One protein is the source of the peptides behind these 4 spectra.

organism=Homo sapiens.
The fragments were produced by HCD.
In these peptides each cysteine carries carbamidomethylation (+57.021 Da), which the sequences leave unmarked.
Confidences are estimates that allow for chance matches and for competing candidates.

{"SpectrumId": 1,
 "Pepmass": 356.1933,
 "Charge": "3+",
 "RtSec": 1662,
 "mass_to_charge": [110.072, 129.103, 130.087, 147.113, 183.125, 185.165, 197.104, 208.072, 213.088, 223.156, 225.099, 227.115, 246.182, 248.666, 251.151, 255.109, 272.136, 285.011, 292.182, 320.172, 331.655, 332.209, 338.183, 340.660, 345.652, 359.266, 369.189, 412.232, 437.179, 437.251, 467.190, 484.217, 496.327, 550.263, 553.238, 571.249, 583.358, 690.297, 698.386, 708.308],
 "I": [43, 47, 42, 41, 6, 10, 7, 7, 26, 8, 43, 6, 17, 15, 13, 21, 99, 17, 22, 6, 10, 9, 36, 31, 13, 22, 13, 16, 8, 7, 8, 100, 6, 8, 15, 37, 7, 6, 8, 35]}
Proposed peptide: RDPDSHIVK (confidence 99%)
Ions assigned: 147.113 y1; 246.182 y2; 359.266 y3; 496.327 y4; 248.666 y4^2+; 583.358 y5; 292.182 y5^2+; 698.386 y6; 272.136 b2; 369.189 b3; 484.217 b4; 571.249 b5; 708.308 b6; 129.103 y1-H2O; 130.087 y1-NH3; 255.109 b2-NH3; 467.190 b4-NH3; 553.238 b5-H2O; 690.297 b6-H2O; 345.652 b6-H2O^2+; 197.104 internal SH-CO; 213.088 internal DP; 223.156 internal HI-CO; 225.099 internal SH; 251.151 internal HI; 320.172 internal SHI-H2O; 338.183 internal SHI; 437.179 internal PDSH; 437.251 internal SHIV; 550.263 internal PDSHI; 110.072 immonium H

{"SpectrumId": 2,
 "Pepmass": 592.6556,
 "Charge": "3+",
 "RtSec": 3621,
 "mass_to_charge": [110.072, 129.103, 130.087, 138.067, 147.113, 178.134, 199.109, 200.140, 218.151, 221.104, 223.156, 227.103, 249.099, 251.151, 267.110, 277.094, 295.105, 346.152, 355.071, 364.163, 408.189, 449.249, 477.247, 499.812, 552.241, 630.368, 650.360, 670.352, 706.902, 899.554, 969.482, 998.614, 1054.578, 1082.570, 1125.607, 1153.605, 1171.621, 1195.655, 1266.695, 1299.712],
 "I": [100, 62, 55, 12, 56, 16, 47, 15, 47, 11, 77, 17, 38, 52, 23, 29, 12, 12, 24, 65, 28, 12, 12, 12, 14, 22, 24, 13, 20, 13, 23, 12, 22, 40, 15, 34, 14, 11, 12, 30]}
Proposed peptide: PEHIGEDVLRPAMLAK (confidence 99%)
Ions assigned: 147.113 y1; 218.151 y2; 630.368 y6; 899.554 y8; 998.614 y9; 499.812 y9^2+; 1299.712 y12; 650.360 y12^2+; 706.902 y13^2+; 227.103 b2; 364.163 b3; 477.247 b4; 129.103 y1-H2O; 130.087 y1-NH3; 200.140 y2-H2O; 346.152 b3-H2O; 199.109 a2; 449.249 a4; 223.156 internal HI-CO; 249.099 internal EH-H2O; 251.151 internal HI; 267.110 internal EH; 110.072 immonium H

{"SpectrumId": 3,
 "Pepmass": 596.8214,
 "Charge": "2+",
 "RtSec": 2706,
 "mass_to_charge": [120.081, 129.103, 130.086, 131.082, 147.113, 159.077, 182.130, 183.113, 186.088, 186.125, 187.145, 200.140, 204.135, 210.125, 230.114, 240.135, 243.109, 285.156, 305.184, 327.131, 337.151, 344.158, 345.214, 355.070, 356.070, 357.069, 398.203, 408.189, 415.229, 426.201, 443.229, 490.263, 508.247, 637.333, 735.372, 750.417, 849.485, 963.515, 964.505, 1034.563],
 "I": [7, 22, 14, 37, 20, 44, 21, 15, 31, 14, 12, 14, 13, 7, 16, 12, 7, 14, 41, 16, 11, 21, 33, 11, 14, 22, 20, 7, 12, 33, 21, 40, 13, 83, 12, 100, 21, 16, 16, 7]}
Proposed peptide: SAANVIFGQTGK (confidence 99%)
Ions assigned: 147.113 y1; 204.135 y2; 305.184 y3; 490.263 y5; 637.333 y6; 750.417 y7; 849.485 y8; 1034.563 y10; 159.077 b2; 230.114 b3; 344.158 b4; 443.229 b5; 129.103 y1-H2O; 130.086 y1-NH3; 186.125 y2-H2O; 415.229 y4-H2O; 327.131 b4-NH3; 426.201 b5-NH3; 131.082 a2; 186.088 internal AN; 285.156 internal ANV; 120.081 immonium F

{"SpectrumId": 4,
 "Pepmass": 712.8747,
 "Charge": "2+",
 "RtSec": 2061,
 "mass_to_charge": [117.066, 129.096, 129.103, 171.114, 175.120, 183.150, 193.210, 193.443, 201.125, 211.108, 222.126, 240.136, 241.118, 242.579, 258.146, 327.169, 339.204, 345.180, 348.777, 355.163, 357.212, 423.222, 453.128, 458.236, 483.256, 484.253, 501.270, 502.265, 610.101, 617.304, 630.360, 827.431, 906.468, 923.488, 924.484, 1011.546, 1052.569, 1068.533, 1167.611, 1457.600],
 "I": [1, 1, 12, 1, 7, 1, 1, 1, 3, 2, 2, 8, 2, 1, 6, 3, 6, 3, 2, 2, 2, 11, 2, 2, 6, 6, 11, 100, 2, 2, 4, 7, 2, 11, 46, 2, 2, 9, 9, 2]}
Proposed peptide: KEVGSPPLDPTER (confidence 99%)
Ions assigned: 175.120 y1; 502.265 y4; 827.431 y7; 924.484 y8; 1068.533 y10; 1167.611 y11; 258.146 b2; 357.212 b3; 501.270 b5; 923.488 b9; 484.253 y4-H2O; 240.136 b2-H2O; 241.118 b2-NH3; 339.204 b3-H2O; 483.256 b5-H2O; 906.468 b9-NH3; 617.304 b12-NH3^2+

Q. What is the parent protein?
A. KIF-binding protein (KIFBP, Q96EK5).

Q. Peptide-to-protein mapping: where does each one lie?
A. KEVGSPPLDPTER (174-186), SAANVIFGQTGK (274-285), RDPDSHIVK (496-504), PEHIGEDVLRPAMLAK (532-547).

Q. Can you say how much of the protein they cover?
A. Coverage 8% (50/621 residues).